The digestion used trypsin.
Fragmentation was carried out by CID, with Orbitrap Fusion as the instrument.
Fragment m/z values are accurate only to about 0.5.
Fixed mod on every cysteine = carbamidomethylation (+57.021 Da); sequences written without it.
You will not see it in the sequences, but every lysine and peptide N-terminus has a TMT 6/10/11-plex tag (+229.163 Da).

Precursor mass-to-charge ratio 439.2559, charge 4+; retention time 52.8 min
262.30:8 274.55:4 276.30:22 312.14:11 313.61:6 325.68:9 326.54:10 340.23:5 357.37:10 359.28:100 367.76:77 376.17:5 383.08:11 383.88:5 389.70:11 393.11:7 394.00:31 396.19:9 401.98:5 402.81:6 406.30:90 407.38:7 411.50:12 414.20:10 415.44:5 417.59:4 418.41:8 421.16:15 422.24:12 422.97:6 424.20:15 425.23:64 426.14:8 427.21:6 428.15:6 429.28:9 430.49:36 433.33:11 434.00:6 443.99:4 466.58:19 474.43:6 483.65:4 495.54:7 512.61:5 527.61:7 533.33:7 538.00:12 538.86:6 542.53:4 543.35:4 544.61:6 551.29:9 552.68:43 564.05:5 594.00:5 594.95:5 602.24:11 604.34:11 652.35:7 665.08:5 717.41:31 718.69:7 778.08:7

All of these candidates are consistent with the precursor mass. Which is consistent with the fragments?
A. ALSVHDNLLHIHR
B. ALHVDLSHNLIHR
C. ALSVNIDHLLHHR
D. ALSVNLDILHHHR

B, sequence ALHVDLSHNLIHR.

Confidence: almost certain, 98%
Assigned peaks:
406.30: b9(3+)
425.23: y3
552.68: y9(2+)
276.30: b3(2+)
312.14: y2
602.24: y10(2+)
383.08: b5(2+)
414.20: b2
325.68: b4(2+)
551.29: b3
426.14: y3 isotope
533.33: b3-H2O
652.35: y5